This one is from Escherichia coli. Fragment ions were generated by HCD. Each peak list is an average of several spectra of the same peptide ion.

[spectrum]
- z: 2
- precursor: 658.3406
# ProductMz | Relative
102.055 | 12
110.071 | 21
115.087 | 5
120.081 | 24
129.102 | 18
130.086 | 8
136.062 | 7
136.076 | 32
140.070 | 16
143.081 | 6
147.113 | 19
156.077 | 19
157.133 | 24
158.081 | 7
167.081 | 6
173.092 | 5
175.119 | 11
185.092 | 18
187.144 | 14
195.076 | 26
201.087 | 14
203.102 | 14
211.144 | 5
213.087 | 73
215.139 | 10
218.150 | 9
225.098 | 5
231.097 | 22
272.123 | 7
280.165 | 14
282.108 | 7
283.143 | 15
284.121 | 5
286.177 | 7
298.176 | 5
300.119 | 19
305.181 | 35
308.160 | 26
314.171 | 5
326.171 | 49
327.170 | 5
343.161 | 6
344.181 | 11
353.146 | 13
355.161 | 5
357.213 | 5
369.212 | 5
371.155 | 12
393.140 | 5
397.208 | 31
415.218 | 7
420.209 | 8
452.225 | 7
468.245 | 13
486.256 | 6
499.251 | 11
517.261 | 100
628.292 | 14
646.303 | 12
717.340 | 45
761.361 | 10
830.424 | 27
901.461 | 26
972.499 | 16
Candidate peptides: {"ETLAAIAEPDSAK": "secure"}
Molecular formula: C56H94N14O22
Theoretical neutral mass: 1314.6667 Da
Marked peaks: y1 = 147.11; y2 = 218.15; y3 = 305.18; y4 = 420.21; y5 = 517.26; y6 = 646.30; y7 = 717.34; y8 = 830.42; y9 = 901.46; y10 = 972.50; b2 = 231.10; b3 = 344.18; b4 = 415.22; b5 = 486.26; y1-H2O = 129.10; y1-NH3 = 130.09; y5-H2O = 499.25; y6-H2O = 628.29; b2-H2O = 213.09; b3-H2O = 326.17; b4-H2O = 397.21; b5-H2O = 468.25; a1 = 102.06; a2 = 203.10; int(AA-CO) = 115.09; int(AA) = 143.08; int(AE-CO) = 173.09; int(TL-CO) = 187.14; int(AE) = 201.09; int(TL) = 215.14; int(PDS-H2O) = 282.11; int(TLA) = 286.18; int(PDS) = 300.12; int(IAE) = 314.17; int(TLAA) = 357.21; int(PDSA) = 371.16; b3-H2O iso1 = 327.17